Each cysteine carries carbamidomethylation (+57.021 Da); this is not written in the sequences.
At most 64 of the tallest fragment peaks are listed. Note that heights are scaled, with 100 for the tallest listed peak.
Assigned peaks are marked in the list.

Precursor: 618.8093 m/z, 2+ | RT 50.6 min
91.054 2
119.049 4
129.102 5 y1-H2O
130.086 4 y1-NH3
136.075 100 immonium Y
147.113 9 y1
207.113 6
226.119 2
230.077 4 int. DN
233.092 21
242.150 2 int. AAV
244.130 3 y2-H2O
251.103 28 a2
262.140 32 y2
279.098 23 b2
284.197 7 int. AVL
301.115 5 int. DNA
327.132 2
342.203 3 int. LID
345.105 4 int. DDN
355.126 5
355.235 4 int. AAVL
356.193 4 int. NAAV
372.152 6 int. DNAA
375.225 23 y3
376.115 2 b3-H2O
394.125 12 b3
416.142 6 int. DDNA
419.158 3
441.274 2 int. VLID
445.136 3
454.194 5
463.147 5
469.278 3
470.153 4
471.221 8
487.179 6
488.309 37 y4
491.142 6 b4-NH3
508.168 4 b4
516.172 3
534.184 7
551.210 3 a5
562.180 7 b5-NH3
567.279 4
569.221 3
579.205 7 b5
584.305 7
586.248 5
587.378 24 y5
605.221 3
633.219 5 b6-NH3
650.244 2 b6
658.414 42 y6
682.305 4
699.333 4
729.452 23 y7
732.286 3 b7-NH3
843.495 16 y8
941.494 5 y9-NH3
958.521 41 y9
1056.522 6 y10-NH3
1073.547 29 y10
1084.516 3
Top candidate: YDDNAAVLIDK (confident, 99%)
PTMs: none
Calculated monoisotopic mass: 1235.6034 Da
Bond coverage: 10 of 10
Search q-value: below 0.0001
Protein match: Large ribosomal subunit protein uL14c (rpl14, D5MAM6)
Position in protein: 79-89
Measured neutral mass: 1235.604 Da

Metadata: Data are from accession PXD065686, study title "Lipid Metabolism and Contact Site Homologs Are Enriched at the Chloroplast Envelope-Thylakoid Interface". Sample from Lathyrus oleraceus. Pea chloroplasts were lysed, and membranes were separated on discontinuous then continuous sucrose gradients. Fractions were TCA-precipitated, gel-loaded and digested in-gel with trypsin. Peptides were run by nano-LC-MS/MS on a CSH C18 column with an Orbitrap Eclipse and searched with Mascot. Conditions of this sample: material: chloroplast membrane fraction; extract: sucrose gradient membrane fraction, in-gel tryptic digest. Digest: trypsin. Acquired on Orbitrap Eclipse.